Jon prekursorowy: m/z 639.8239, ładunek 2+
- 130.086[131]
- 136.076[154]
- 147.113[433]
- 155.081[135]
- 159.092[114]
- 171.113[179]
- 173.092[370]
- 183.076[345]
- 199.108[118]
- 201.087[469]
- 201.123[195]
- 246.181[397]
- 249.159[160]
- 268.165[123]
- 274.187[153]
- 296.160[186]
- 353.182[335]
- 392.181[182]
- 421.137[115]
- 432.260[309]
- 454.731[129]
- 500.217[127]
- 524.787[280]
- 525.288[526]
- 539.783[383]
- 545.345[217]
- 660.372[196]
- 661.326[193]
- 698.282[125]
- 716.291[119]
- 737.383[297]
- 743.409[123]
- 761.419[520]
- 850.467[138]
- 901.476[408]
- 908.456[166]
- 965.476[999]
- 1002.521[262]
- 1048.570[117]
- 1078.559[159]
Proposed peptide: EALGM(ox)TDLWVK 0.99
Bonds covered: 9 of 10 | Source protein: threonine synthase (CHLRE_10g451900v5, A8HZZ1) | Position in protein: 151-161 | Precursor neutral mass: 1277.633 Da
Annotated peaks:
y1: 147.11
y2: 246.18
y3: 432.26
y4: 545.35
y5: 660.37
y6: 761.42
y7: 908.46
y7++: 454.73
y8: 965.48
y9: 1078.56
y9++: 539.78
b2: 201.09
y1-NH3: 130.09
y6-H2O: 743.41
y8-CH4SO: 901.48
b2-H2O: 183.08
b3-H2O: 296.16
b4-H2O: 353.18
b5-H2O: 500.22
b7-H2O: 716.29
a2: 173.09
internal LG: 171.11
internal GM(ox)TD: 421.14
Imm-W: 159.09

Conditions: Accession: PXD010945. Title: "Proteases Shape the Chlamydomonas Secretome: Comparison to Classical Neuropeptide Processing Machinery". The sample is from Chlamydomonas reinhardtii. The peptides result from digestion with trypsin. Tandem mass spectra were obtained on Orbitrap Fusion.